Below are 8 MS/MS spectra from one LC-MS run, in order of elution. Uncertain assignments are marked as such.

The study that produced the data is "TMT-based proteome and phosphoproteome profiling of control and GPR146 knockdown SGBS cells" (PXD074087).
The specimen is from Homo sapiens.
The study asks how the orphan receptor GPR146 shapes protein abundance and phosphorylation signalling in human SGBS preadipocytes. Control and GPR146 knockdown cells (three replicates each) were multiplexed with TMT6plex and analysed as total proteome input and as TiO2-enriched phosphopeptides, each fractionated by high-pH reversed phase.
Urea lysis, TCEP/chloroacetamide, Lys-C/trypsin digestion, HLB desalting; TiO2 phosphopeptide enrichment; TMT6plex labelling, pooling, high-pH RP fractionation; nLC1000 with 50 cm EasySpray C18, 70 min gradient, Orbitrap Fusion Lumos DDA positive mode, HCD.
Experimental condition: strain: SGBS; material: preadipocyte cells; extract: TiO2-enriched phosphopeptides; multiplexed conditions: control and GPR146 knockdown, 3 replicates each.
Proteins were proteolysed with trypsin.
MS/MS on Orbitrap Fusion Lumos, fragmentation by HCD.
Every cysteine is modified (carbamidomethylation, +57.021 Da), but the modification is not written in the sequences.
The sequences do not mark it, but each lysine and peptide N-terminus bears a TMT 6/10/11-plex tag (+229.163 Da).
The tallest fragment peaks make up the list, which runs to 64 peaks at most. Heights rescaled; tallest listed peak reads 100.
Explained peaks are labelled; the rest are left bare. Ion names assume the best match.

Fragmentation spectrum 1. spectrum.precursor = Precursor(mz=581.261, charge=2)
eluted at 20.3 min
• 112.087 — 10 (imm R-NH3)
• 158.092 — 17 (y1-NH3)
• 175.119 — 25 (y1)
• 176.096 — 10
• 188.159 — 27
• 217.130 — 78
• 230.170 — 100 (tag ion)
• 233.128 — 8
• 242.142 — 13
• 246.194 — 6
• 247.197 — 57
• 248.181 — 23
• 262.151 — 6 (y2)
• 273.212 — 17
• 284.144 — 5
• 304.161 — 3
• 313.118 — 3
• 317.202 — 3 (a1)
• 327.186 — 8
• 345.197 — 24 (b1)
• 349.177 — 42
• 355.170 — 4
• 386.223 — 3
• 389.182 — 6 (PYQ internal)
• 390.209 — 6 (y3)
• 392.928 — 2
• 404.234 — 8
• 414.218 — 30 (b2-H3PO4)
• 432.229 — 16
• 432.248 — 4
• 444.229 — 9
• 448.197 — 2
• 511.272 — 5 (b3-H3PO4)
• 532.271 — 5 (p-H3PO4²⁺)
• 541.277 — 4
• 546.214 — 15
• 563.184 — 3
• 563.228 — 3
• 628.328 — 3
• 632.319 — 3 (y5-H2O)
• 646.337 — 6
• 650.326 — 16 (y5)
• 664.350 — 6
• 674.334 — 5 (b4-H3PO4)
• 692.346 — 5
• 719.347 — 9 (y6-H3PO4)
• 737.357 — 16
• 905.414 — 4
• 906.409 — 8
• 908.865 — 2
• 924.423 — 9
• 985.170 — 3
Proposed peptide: DS[+79.9663]PYQSR
ID confidence: 0.99
Backbone bonds with an ion: 5 of 6
Protein's organism: Homo sapiens

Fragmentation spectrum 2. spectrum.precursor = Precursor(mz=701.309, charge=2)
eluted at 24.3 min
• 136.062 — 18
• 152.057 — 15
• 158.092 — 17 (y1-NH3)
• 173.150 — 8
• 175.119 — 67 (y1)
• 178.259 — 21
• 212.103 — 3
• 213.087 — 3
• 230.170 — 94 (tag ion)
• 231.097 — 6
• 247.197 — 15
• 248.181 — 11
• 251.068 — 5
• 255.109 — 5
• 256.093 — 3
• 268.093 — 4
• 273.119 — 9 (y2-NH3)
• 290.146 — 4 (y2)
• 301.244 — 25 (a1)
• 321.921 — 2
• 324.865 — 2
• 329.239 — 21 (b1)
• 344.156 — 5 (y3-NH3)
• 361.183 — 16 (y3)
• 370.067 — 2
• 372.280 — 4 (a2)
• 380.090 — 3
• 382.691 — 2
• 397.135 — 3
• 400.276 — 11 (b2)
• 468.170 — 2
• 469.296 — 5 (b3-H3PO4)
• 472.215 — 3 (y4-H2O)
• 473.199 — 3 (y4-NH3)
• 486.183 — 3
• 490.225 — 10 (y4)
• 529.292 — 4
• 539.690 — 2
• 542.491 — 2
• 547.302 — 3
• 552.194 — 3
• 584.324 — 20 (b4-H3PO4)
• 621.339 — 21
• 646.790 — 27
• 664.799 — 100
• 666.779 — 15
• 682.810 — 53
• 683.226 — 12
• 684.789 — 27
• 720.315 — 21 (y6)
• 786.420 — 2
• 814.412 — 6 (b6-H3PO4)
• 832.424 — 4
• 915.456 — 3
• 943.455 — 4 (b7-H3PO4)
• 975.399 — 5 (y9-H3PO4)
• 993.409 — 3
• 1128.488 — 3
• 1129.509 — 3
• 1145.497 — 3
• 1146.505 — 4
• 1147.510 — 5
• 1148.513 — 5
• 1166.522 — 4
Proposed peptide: VAS[+79.9663]DTEEADR
ID confidence: 0.99
Backbone bonds with an ion: 7 of 9
Protein's organism: Homo sapiens

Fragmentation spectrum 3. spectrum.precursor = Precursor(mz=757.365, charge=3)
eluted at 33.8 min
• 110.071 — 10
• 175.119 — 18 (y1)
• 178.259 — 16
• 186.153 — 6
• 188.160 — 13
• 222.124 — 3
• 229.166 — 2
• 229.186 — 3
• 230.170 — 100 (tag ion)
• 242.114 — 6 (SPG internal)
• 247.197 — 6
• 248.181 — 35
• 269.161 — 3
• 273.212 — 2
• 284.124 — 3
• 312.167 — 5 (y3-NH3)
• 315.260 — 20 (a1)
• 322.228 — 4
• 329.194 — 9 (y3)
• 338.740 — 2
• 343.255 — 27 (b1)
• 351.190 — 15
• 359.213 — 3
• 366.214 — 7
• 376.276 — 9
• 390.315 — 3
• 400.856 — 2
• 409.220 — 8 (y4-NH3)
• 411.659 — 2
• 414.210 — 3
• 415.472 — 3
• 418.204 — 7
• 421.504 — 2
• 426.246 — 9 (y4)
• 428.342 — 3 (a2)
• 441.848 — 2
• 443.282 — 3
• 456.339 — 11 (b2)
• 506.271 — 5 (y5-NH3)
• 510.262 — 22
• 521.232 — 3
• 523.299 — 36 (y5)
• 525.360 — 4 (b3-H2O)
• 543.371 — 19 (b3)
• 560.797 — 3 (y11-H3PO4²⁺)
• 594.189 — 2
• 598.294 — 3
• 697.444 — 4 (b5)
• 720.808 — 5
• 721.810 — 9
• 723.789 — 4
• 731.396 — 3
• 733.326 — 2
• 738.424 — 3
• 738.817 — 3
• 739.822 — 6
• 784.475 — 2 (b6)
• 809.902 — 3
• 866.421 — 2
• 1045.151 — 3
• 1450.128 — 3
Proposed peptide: IISPGSST[+79.9663]PSSTRS[+79.9663]PPPGR
ID confidence: 0.40
Other contenders: IISPGSS[+79.9663]TPSSTRS[+79.9663]PPPGR (prob. 0.30); another sequence or form (prob. 0.30)
Localization is not certain.

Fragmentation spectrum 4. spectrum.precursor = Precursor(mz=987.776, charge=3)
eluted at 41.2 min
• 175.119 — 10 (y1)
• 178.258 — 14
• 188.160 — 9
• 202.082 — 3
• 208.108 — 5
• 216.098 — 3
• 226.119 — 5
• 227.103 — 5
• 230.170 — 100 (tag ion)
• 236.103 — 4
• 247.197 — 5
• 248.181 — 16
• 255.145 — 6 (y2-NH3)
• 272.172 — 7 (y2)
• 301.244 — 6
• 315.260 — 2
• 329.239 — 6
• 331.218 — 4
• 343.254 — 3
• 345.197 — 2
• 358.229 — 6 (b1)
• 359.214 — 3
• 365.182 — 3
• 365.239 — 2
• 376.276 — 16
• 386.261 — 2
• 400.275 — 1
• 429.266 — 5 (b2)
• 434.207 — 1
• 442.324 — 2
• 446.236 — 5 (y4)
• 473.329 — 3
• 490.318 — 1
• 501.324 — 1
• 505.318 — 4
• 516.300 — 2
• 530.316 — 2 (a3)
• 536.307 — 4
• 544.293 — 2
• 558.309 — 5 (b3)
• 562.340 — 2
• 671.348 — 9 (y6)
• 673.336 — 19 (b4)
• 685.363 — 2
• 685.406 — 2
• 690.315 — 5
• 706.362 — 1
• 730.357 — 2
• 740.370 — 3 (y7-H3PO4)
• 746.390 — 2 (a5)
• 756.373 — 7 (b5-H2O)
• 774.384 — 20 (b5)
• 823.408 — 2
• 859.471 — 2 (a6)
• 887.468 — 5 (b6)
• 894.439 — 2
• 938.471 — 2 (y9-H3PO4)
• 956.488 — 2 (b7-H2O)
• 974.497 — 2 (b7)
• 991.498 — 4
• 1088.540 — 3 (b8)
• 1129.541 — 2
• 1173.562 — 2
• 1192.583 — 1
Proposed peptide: QAEDTISNASSQLSS[+79.9663]PPTS[+79.9663]PQSSPR
ID confidence: 0.50
Other contenders: QAEDTISNASSQLS[+79.9663]SPPTS[+79.9663]PQSSPR (prob. 0.20); QAEDTISNASS[+79.9663]QLSSPPTS[+79.9663]PQSSPR (prob. 0.10); QAEDTISNAS[+79.9663]SQLSSPPTS[+79.9663]PQSSPR (prob. 0.10)
Localization is not certain.
Protein's organism: Homo sapiens

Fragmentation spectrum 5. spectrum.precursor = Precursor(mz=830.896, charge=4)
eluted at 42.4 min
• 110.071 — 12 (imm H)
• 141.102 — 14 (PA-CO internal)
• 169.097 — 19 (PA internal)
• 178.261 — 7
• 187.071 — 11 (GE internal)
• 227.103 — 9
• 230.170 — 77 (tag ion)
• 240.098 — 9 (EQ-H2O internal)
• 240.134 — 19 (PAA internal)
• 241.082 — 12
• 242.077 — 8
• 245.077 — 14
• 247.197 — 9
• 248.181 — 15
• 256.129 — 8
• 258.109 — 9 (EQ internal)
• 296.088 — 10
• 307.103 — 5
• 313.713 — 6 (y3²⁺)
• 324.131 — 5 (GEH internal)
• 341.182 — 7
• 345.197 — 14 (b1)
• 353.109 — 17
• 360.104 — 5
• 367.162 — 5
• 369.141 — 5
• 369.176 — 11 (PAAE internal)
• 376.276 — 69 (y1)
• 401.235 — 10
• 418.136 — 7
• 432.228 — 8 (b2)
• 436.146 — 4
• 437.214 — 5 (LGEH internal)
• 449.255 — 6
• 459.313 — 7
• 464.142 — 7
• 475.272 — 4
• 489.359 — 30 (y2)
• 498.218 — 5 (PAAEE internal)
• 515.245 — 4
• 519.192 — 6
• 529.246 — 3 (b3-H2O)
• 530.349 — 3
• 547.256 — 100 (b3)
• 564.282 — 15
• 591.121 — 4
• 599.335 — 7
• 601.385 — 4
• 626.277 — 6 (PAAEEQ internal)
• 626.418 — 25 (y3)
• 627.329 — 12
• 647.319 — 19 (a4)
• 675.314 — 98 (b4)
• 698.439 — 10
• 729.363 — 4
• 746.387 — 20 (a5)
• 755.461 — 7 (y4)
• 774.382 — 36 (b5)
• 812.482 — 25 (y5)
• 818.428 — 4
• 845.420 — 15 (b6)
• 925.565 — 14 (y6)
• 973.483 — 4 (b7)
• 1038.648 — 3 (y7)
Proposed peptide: DSDQVAQSDGEES[+79.9663]PAAEEQLLGEHIK
ID confidence: 0.70
Other contenders: DSDQVAQS[+79.9663]DGEESPAAEEQLLGEHIK (prob. 0.25)
Localization is not certain.
Protein's organism: Homo sapiens

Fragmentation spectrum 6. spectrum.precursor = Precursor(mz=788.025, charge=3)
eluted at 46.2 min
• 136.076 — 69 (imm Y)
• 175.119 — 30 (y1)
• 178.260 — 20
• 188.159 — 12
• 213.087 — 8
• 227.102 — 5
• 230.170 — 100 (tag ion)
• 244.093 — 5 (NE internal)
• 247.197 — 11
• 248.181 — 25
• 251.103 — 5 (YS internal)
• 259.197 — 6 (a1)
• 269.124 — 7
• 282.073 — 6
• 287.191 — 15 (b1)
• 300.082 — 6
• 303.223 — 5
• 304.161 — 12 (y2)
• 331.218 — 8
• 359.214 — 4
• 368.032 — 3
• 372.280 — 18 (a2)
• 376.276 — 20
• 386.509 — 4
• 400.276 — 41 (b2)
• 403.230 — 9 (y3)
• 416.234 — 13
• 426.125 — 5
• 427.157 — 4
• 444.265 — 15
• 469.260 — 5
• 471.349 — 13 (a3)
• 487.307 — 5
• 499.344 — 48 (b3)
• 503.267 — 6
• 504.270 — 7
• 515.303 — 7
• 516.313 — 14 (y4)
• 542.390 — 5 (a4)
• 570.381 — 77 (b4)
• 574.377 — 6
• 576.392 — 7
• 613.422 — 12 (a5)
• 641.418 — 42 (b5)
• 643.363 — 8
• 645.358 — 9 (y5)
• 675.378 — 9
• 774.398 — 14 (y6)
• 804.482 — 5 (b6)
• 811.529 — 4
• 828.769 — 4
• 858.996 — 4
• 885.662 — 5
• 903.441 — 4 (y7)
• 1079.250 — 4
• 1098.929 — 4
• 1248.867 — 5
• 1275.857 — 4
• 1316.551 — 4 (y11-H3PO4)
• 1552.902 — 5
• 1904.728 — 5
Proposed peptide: GLVAAYSGDS[+79.9663]DNEEELVER
ID confidence: 0.50
Other contenders: GLVAAYS[+79.9663]GDSDNEEELVER (prob. 0.45)
Localization is not certain.
Protein's organism: Homo sapiens

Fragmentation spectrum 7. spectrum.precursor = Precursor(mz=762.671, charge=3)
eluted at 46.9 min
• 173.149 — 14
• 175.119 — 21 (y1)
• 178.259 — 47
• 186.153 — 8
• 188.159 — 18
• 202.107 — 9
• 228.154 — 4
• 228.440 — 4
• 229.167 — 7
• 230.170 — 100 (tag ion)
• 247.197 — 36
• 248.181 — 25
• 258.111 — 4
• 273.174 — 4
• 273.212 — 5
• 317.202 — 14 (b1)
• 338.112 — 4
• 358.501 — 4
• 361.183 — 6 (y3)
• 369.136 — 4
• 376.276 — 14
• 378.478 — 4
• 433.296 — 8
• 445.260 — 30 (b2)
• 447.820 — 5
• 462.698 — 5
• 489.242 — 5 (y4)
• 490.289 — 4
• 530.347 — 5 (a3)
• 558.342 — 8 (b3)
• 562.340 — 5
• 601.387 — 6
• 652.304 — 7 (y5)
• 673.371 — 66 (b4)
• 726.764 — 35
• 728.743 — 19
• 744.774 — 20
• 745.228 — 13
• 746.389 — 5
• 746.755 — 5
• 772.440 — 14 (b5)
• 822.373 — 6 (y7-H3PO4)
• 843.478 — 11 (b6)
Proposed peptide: SQIDVALS[+79.9663]QDS[+79.9663]TYQGER
ID confidence: 0.65
Other contenders: SQIDVALS[+79.9663]QDST[+79.9663]YQGER (prob. 0.35)
Localization is not certain.
Protein's organism: Homo sapiens

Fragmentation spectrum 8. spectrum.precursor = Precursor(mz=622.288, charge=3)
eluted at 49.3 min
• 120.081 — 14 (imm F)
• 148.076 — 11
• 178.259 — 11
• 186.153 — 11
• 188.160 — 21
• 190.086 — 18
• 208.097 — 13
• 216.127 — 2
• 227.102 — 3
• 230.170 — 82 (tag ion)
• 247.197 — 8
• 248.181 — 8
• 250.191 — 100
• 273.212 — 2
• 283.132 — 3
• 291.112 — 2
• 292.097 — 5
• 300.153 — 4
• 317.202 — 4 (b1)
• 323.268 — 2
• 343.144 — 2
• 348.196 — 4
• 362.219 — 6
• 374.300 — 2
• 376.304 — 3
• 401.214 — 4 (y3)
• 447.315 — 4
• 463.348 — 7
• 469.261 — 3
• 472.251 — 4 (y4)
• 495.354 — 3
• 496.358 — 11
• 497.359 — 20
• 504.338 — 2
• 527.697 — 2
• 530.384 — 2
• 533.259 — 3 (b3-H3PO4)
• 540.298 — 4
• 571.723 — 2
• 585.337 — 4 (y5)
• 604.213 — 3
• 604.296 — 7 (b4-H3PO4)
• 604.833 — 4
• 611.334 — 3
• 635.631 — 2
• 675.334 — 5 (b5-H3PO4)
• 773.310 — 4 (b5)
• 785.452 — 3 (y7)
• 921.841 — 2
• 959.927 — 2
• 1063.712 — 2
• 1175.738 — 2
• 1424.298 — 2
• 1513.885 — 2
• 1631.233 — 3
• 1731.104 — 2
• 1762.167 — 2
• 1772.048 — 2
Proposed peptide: SM[+15.9949]S[+79.9663]AAFCSLLAPER
ID confidence: 0.90
Backbone bonds with an ion: 6 of 13
Protein's organism: Homo sapiens